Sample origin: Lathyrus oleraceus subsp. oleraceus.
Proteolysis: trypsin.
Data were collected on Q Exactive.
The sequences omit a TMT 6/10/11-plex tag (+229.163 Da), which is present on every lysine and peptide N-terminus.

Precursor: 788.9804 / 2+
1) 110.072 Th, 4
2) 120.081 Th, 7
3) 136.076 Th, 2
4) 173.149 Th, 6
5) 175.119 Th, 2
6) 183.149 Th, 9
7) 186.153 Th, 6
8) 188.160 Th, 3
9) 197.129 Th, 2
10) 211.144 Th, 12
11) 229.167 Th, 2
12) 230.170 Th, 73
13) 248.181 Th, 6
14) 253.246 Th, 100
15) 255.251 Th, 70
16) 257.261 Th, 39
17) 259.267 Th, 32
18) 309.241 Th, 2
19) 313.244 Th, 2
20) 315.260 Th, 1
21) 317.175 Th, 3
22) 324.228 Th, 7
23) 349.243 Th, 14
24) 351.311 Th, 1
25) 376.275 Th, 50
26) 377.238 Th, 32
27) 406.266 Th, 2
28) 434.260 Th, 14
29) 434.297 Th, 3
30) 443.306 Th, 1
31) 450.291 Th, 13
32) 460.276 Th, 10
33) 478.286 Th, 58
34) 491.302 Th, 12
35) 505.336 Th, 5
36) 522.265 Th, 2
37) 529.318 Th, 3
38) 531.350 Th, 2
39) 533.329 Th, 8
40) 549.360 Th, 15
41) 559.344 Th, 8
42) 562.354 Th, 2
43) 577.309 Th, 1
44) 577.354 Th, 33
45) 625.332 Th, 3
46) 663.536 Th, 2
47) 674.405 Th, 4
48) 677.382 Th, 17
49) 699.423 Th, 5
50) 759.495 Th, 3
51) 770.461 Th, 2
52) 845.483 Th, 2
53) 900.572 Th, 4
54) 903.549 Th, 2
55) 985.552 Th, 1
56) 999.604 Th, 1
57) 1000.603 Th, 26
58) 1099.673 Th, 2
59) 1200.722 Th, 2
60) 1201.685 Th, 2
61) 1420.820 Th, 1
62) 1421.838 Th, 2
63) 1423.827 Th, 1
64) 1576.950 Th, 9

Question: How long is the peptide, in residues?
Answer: The peptide is 9 residues long.

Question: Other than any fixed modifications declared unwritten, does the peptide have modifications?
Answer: Nope.

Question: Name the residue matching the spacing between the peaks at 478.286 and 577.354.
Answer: It works out to 99.068, which fits valine (V) (residue mass 99.068).

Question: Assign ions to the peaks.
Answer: 376.275 (y1 +K) | 491.302 (y2 +D) | 677.382 (y3 +W) | 903.549 (y5 +IL) | 1000.603 (y6 +P) | 1099.673 (y7 +V) | 1200.722 (y8 +T) | 377.238 (b1 +F) | 478.286 (b2 +T) | 577.354 (b3 +V) | 674.405 (b4 +P) | 900.572 (b6 +IL) | 1201.685 (b8 +WD) | 460.276 (b2-H2O) | 559.344 (b3-H2O) | 349.243 (a1) | 450.291 (a2) | 549.360 (a3) | 1576.950 (p) | 183.149 (internal PI-CO) | 197.129 (internal VP) | 211.144 (internal PI) | 324.228 (internal PIL) | 625.332 (internal PILWD) | 120.081 (imm F) | 230.170 (intact tag)

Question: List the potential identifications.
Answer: FTVPILWDK
ID confidence: 0.99
Lower-ranked matches: -

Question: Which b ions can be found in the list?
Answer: b1, b2, b3, b4, b6 and b8.

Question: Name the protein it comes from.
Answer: GST C-terminal domain-containing protein (KIW84_073358, A0A9D4ZX85, Pisum sativum), residues 158 to 166.